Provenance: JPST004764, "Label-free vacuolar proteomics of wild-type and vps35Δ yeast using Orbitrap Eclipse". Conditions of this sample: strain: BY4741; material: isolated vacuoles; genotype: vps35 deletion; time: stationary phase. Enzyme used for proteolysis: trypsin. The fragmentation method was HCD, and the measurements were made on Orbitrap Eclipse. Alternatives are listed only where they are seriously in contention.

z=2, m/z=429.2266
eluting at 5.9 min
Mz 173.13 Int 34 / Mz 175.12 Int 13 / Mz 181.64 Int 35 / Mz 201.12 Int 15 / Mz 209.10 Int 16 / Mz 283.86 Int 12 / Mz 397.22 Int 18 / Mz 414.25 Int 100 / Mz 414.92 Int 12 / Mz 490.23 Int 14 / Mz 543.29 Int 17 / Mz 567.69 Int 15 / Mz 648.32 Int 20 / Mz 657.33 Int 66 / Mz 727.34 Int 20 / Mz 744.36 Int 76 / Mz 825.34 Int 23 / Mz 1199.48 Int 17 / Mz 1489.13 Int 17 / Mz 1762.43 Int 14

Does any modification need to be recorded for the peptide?
No modification to report.

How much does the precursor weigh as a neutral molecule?
856.439 Da = 2 × (m/z − 1.00728).

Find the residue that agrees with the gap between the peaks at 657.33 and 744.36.
A residue mass of 87.03, that of serine (S), matches the observed gap of 87.03.

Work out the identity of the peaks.
175.12 is y1, 414.25 is y4, 543.29 is y5, 657.33 is y6, 744.36 is y7, 201.12 is b2, 397.22 is y4-NH3, 727.34 is y7-NH3, 173.13 is a2

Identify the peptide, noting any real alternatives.
LSNEPAAR, 99%

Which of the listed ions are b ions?
b2.